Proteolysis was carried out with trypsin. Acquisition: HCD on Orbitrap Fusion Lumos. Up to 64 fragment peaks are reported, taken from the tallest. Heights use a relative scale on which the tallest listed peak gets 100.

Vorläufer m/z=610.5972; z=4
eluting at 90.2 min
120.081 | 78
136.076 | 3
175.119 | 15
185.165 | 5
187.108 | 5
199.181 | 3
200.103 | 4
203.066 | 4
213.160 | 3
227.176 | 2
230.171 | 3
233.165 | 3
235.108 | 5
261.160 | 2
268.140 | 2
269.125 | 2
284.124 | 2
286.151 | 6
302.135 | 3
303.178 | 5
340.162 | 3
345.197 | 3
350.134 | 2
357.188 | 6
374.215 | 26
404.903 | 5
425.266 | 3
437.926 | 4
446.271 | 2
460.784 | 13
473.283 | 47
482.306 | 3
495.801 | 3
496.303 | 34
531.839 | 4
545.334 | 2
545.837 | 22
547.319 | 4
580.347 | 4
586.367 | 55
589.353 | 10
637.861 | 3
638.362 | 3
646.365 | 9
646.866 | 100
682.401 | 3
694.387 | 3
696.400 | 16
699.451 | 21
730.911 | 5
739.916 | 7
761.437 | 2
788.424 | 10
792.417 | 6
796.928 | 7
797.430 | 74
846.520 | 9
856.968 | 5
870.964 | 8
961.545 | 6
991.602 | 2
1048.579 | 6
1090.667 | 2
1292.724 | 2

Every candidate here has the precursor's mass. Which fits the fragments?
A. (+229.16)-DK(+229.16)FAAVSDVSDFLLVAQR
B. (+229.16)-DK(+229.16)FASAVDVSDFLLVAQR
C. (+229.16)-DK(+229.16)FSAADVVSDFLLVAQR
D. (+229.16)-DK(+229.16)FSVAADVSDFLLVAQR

Answer A: (+229.16)-DK(+229.16)FAAVSDVSDFLLVAQR.

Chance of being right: 99%
Fragment matches:
mz,ion
120.081,imm(F)
175.119,y1
185.165,int. LV-CO
187.108,int. VS
199.181,int. LL-CO
200.103,int. AQ
203.066,int. SD
213.160,int. LV
227.176,int. LL
230.171,tag ion
233.165,int. FL-CO
261.160,int. FL
284.124,int. VSD-H2O
286.151,y2-NH3
302.135,int. VSD
303.178,y2
345.197,b1
350.134,int. SDF
357.188,y3-NH3
374.215,y3
425.266,b3(2+)
460.784,b4(2+)
473.283,y4
496.303,b5(2+)
545.837,b6(2+)
580.347,b7-H2O(2+)
586.367,y5
589.353,b7(2+)
637.861,b8-H2O(2+)
638.362,b8-H2O(2+) isotope
646.866,b8(2+)
696.400,b9(2+)
699.451,y6
730.911,b10-H2O(2+)
739.916,b10(2+)
788.424,b11-H2O(2+)
797.430,b11(2+)
846.520,y7
870.964,b12(2+)
961.545,y8
991.602,b5
1048.579,y9
1090.667,b6
1292.724,b8